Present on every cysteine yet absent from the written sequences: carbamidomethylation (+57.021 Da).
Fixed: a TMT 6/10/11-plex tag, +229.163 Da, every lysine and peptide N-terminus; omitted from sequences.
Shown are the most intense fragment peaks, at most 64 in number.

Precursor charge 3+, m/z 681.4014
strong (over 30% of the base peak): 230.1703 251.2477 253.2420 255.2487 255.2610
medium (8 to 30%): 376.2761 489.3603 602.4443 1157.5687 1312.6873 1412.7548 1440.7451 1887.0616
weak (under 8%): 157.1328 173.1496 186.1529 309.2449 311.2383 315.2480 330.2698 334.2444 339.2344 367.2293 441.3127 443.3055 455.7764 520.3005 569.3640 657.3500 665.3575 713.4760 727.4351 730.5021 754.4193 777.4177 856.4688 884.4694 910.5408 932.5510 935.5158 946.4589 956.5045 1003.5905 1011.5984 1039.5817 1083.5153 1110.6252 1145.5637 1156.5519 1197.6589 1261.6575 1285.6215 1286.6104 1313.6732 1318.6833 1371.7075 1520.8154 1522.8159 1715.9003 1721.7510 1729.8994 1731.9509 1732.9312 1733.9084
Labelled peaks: 376.2761 [y1]; 489.3603 [y2]; 602.4443 [y3]; 730.5021 [y4]; 932.5510 [y6]; 1003.5905 [y7]; 1318.6833 [y10]; 367.2293 [b1]; 910.5408 [b4]; 455.7764 [b4²⁺]; 1039.5817 [b5]; 520.3005 [b5²⁺]; 1110.6252 [b6]; 1197.6589 [b7]; 1312.6873 [b8]; 1440.7451 [b9]; 777.4177 [b10²⁺]; 713.4760 [y4-NH3]; 339.2344 [a1]; 1011.5984 [a5]; 1412.7548 [a9]; 230.1703 [cleaved tag]
First choice: HKGEEASDQLLK 99%
Formula: C81[13C]12H155N20[15N]3O27
Precursor error: +2.3 ppm
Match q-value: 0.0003
Source protein: Vitellogenin (MGAL_10B083961, A0A8B6F3S5)
Position in protein: 1311-1322
Species: Mytilus galloprovincialis
Observed mass: 2041.182 Da
Stretches of unproven order: G3-E4

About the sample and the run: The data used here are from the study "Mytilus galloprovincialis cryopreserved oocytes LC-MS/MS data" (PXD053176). Biological source: Mytilus galloprovincialis. Sample details: material: oocytes; multiplexed conditions: seawater control, DMSO 1.5 M, ethylene glycol 1.5 M, each cryoprotectant with flash freezing or monitored slow freezing; fraction: 4. Proteins were proteolysed with trypsin. The data come from LTQ Orbitrap Elite.